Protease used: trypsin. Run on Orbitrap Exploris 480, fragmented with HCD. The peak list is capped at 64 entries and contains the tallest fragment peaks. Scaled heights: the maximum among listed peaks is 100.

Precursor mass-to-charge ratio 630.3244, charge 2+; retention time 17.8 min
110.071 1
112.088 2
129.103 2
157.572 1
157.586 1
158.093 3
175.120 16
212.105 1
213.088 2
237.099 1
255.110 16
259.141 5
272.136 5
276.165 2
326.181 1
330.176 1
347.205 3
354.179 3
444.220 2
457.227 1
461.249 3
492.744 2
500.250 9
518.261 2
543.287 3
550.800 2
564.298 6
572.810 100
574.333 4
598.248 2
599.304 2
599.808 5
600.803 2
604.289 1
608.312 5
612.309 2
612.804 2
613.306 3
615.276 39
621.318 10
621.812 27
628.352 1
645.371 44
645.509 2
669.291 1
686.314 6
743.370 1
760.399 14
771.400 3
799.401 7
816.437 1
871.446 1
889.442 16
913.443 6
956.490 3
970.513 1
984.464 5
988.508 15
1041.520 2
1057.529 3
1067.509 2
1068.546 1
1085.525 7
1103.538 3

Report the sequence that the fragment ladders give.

Precursor (2+) at m/z 630.3244: neutral mass 1258.634 Da.

Starting from water plus a proton (19.018), the y series reads from the C-terminus:
y1 175.120: +156.102 = R
y2 276.165: +101.045 = T
y3 347.205: +71.040 = A
y4 461.249: +114.044 = N
y5 574.333: +113.084 = L/I
y6 645.371: +71.038 = A
y7 760.399: +115.028 = D
y8 889.442: +129.043 = E
y9 988.508: +99.066 = V
Intact peptide (MH+) less the final y ion: 271.13 = a gap that could be D + R

From a start of one proton (1.007), the b ions read from the N-terminal end:
b2 272.136: +271.129 = a gap that could be D + R
b4 500.250: +228.114 = a gap that could be D + L/I, or E + V
b5 615.276: +115.026 = D
b6 686.314: +71.038 = A
b7 799.401: +113.087 = L/I
b8 913.443: +114.042 = N
b10 1085.525: +172.082 = a gap that could be A + T
(MH+ - H2O) less the final b ion: 156.11 = R

What the steps support is {271.129}VEDALNATR; they leave the rest open. Leu and Ile weigh the same, so both are written L.

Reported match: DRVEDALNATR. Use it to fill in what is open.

- DR: calculated 271.128, observed 271.129
Calculated mass 1258.627 Da; observed 1258.634 Da.

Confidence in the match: 0.99
Peaks accounted for:
112.09: R-NH3 immonium
158.09: y1-NH3
175.12: y1
255.11: b2-NH3
259.14: y2-NH3
272.14: b2
276.17: y2
330.18: y3-NH3
347.21: y3
354.18: b3-NH3
444.22: y4-NH3
457.23: b8^2
461.25: y4
492.74: b9^2
500.25: b4
564.30: y10-NH3^2
572.81: y10^2
574.33: y5
598.25: b5-NH3
615.28: b5
621.32: precursor-H2O^2
621.81: precursor-NH3^2
645.37: y6
669.29: b6-NH3
686.31: b6
743.37: y7-NH3
760.40: y7
771.40: a7
799.40: b7
889.44: y8
913.44: b8
988.51: y9
1057.53: a10
1067.51: b10-H2O
1085.53: b10